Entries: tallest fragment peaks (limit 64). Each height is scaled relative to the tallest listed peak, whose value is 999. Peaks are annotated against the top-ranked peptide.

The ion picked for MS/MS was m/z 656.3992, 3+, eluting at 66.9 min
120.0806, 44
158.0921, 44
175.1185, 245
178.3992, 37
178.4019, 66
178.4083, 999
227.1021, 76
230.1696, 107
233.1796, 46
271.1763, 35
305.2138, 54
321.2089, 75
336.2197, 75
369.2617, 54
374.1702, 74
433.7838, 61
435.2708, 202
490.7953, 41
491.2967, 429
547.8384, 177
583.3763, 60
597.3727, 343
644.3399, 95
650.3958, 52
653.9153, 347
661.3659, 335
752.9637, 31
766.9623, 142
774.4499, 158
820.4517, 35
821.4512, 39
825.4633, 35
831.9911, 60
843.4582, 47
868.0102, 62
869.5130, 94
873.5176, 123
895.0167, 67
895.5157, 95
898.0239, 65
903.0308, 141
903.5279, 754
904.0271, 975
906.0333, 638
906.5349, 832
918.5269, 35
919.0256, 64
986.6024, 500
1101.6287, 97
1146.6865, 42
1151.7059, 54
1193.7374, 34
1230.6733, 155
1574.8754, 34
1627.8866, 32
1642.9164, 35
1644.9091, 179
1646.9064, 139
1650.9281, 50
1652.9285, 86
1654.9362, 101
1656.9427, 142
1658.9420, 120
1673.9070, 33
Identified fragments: y1 at 175.1185, y3 at 435.2708, y5 at 661.3659, y6 at 774.4499, y7 at 873.5176, y8 at 986.6024, y9 at 1101.6287, y10 at 1230.6733, b1^2 at 369.2617, b2^2 at 433.7838, b3^2 at 491.2967, b4^2 at 547.8384, b5 at 1193.7374, b5^2 at 597.3727, b6^2 at 653.9153, b8^2 at 766.9623, y1-NH3 at 158.0921, y2-NH3 at 271.1763, y5-NH3 at 644.3399, p-H2O^3 at 650.3958, internal PEF at 374.1702, immonium F at 120.0806, cleaved tag at 305.2138
Plausible peptides:
1) [+304.2071]-K[+304.2071]EDLVLPEFLR, probability 99%
Mods: a TMTpro tag on the N-terminus and a TMTpro tag on K1; Elemental formula: C79[13C]14H153N17[15N]4O24; Monoisotopic mass: 1966.1748 Da; Cleavages seen: 8 of 10; From protein: Regulator of G-protein signaling 12 (RGS12, O14924); Species: Homo sapiens; Residues the ladder does not order: P7-E8, F9-L10

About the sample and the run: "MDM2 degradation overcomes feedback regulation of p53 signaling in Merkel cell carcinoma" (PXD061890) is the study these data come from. Sample organism: Homo sapiens. Cleaved with trypsin. MS/MS on Orbitrap Fusion Lumos, fragmentation by HCD.